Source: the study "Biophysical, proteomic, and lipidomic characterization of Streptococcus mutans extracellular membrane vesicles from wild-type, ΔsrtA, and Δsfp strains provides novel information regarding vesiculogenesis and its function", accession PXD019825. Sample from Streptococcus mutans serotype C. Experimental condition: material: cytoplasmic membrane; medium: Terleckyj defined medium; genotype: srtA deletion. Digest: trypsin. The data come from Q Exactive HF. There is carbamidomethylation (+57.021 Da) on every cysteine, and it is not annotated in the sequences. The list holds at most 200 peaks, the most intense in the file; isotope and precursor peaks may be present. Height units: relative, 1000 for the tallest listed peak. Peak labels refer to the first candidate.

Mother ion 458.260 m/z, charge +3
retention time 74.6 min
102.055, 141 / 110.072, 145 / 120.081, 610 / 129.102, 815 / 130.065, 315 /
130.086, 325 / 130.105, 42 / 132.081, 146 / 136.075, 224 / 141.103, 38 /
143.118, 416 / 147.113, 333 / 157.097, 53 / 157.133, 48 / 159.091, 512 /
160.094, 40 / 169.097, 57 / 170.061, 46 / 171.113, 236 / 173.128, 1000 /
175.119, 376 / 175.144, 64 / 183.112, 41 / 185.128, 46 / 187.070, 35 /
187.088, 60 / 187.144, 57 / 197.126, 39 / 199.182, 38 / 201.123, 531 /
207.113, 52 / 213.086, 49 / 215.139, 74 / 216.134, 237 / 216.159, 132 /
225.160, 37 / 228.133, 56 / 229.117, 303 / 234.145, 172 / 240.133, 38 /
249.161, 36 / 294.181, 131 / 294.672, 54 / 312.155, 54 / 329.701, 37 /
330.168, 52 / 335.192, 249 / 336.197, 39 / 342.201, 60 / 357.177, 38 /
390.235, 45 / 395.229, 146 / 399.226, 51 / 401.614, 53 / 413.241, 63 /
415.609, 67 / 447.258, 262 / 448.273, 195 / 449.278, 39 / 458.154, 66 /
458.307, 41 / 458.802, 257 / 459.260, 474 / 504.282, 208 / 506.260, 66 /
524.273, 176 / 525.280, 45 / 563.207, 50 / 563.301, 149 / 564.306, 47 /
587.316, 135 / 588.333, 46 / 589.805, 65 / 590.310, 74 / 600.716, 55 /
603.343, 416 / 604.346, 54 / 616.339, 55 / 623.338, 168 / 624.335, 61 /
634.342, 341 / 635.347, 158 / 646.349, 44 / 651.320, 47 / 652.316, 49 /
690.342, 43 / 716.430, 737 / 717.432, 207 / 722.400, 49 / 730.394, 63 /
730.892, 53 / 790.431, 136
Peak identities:
mz,ion
147.113,y1 +K
234.145,y2 +S
335.192,y3 +T
448.273,y4 +I
563.301,y5 +D
634.342,y6 +A
790.431,y8 +GV
171.113,b2 +AV
399.226,b4 +VE
129.102,y1-18
130.086,y1-17
216.134,y2-18
143.118,a2
228.133,int(AGV)
312.155,int(DIT-18)
330.168,int(DIT)
342.201,int(VEL)
413.241,int(VELA)
102.055,imm(E)
130.105,y1-18 isotope
336.197,y3 isotope
449.278,y4 isotope
564.306,y5 isotope
635.347,y6 isotope
Proposed peptides:
- AVVELAGVADITSK (confidence 0.99)
Modified residues: none; Bonds covered: 9 of 13; Source protein: Small ribosomal subunit protein uS5 (rpsE, P59125); Species: Streptococcus mutans; Neutral mass: 1371.758 Da; Stretches of unproven order: A1-V2, V3-E4, L5-A6, G7-V8